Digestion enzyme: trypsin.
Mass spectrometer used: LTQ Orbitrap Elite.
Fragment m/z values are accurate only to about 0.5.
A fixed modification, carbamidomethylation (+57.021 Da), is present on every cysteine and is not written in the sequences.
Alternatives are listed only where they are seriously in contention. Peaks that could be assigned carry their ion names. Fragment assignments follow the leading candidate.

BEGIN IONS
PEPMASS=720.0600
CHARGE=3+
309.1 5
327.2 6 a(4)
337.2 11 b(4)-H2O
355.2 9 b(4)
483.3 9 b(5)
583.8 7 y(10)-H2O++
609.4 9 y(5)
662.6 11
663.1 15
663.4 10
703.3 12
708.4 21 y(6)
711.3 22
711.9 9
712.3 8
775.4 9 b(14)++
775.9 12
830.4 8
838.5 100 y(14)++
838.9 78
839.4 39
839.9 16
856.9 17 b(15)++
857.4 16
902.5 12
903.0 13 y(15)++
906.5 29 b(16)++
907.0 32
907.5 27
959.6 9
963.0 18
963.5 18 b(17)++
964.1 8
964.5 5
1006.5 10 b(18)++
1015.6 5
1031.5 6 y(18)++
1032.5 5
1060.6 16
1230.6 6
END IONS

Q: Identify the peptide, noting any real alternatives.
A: PGSIKPHTRFEAEVYVLSK
Confidence in the match: confident

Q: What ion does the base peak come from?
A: The ion at m/z 838.5 is y(14)++, corresponding to the last 14 residues (PHTRFEAEVYVLSK), charge 2+.

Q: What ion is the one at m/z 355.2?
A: Ion: b(4). m/z: 355.2. Corresponds to the first 4 residues (PGSI), charge 1+.

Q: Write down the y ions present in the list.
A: y5, y6, y14, y15 and y18.